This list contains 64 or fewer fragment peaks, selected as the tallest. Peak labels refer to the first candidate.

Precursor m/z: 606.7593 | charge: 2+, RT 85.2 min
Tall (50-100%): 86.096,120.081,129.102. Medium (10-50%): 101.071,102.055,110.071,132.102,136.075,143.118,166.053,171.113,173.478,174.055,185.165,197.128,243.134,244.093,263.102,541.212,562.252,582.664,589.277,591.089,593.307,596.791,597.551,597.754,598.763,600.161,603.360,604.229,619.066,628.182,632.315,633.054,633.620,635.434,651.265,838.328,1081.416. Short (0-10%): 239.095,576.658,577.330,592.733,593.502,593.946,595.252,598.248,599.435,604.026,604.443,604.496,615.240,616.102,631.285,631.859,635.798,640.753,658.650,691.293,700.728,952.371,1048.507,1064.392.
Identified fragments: 132.102 y1, 651.265 y5, 171.113 b2, 562.252 b5, 691.293 b6, 838.328 b7, 952.371 b8, 1081.416 b9, 243.134 y2-H2O, 1064.392 b9-NH3, 143.118 a2, 597.754 parent-H2O^2, 598.248 parent-NH3^2, 86.096 imm(L/I), 102.055 imm(E), 120.081 imm(F)
Likeliest peptide: GLFDEEM(+15.99)NEI - firm
Modifications: oxidation on M7 | Formula: C51H77N11O21S | Theoretical neutral mass: 1211.5016 Da | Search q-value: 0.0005 | Protein's organism: Homo sapiens | Observed mass: 1211.504 Da

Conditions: Species of origin: Homo sapiens. Sample conditions: run type: fraction series; strain: SK-N-MC expressing HLA-A*02:01; material: cells; health: Ewing sarcoma; treatment: interferon gamma; dose: 100 IU/mL; time: 24 h; extract: HLA class I peptides (bb7.2 immunoprecipitation); fraction: 7. Protease digestion: not performed. Precursors were fragmented using HCD; instrument: Orbitrap Fusion.